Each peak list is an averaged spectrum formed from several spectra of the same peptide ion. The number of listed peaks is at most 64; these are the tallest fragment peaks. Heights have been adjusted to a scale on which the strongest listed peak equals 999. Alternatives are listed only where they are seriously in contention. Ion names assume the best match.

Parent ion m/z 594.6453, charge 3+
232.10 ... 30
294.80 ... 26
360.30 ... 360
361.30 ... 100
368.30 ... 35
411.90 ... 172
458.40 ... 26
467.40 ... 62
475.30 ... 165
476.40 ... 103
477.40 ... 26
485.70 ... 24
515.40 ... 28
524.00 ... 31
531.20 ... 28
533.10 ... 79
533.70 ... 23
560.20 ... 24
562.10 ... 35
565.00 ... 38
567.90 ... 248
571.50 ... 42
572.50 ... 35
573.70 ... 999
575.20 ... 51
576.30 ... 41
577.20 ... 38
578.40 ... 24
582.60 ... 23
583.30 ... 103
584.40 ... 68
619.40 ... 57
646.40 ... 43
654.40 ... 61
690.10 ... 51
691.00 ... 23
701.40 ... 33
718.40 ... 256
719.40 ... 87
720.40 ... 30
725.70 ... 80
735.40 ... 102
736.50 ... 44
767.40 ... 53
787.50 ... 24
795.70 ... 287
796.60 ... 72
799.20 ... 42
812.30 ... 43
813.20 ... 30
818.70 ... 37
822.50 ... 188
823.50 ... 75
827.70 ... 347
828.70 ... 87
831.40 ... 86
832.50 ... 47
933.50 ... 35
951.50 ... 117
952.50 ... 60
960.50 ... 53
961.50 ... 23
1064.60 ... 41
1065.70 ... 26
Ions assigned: y2+ at 232.10, y3+ at 360.30, y4+ at 475.30, y6+ at 735.40, y7+ at 822.50, y7++ at 411.90, y8+ at 951.50, y9+ at 1064.60, y12++ at 646.40, y13++ at 690.10, y14++ at 725.70, y16++ at 827.70, b7+ at 619.40, b8+ at 718.40, b9+ at 831.40, b10+ at 960.50, b13++ at 654.40, y8-H2O+ at 933.50, b8-NH3+ at 701.40, b16-H2O++ at 795.70, y10-H2O++ or y10-NH3++ at 573.70, y3+ isotope at 361.30, b8+ isotope at 719.40, y6+ isotope at 736.50, y7+ isotope at 823.50, b9+ isotope at 832.50, y8+ isotope at 952.50, b10+ isotope at 961.50, y9+ isotope at 1065.70
Peptide: KGM(+15.99)ASGAVIESFLDKGR (secure, 99%)
Formula: C76H128N22O25S
Backbone bonds with an ion: 12 of 16

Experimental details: Species sampled: Escherichia coli. Ion dissociation was performed by CID. Low-resolution MS/MS; allow 0.5 m/z on fragment masses.